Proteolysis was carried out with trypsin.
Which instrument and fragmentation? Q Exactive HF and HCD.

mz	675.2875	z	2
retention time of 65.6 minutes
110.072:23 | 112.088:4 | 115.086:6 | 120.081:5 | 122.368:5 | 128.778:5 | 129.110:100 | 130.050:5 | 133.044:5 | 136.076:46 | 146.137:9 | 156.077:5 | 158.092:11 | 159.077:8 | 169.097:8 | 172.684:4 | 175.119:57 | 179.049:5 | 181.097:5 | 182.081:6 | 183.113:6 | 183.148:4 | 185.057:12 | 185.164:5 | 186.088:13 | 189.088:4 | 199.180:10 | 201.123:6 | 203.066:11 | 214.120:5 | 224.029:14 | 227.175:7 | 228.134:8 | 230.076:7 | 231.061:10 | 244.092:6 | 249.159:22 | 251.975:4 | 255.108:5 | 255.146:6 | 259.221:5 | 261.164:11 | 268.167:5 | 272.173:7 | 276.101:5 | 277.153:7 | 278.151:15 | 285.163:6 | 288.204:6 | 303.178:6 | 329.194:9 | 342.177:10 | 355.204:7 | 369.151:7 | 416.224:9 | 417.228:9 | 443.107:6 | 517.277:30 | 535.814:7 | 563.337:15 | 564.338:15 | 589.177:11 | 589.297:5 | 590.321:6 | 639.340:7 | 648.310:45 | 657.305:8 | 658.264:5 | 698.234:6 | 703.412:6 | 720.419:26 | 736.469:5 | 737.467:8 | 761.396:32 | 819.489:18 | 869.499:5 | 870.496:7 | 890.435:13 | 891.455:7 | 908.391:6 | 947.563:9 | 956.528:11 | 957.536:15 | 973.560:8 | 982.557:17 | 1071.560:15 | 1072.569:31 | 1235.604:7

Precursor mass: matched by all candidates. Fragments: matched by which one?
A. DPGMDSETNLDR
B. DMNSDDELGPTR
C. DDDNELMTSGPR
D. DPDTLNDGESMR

C - DDDNELMTSGPR.

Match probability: 0.99
What each peak is: 112.088 = immonium R-NH3, 158.092 = y1-NH3, 175.119 = y1, 203.066 = a2, 231.061 = b2, 255.146 = y2-NH3, 272.173 = y2, 329.194 = y3, 416.224 = y4, 443.107 = b4-NH3, 517.277 = y5, 589.177 = b5, 648.310 = y6, 761.396 = y7, 890.435 = y8